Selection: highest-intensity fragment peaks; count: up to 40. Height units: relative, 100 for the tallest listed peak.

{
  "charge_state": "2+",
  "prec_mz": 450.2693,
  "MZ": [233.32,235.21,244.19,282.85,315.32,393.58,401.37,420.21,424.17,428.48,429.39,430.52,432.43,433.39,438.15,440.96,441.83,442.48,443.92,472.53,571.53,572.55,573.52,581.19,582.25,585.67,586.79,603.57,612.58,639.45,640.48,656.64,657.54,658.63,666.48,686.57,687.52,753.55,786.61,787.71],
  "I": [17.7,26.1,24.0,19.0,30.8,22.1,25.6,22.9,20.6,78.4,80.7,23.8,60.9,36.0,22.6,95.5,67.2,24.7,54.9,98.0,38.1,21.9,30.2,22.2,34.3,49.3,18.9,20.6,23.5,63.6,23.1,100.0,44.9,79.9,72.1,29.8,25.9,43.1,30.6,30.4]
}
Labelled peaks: 244.19: b2 | 315.32: b3 | 401.37: y3 | 428.48: b4 | 472.53: y4 | 585.67: y5 | 586.79: y5 13C | 612.58: b6 | 656.64: y6 | 657.54: y6 13C
Likeliest peptide: DQAIAIIR [0.98]
Mods: none; Formula: C39H70N12O12; Calculated mass: 898.5236 Da; Intensity explained: 30%; Cleavages seen: 5 of 7; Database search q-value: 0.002; Stretches of unproven order: D1-Q2, I7-R8

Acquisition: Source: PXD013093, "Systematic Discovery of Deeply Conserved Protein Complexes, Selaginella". Taxonomy: Selaginella moellendorffii. Sample conditions: run type: fraction series; material: green tissue; extract: native protein extract, size exclusion chromatography; fraction: SEC fraction 12. Enzyme: trypsin. Instrument used: Orbitrap Fusion Lumos. Low-resolution MS/MS; allow 0.5 m/z on fragment masses.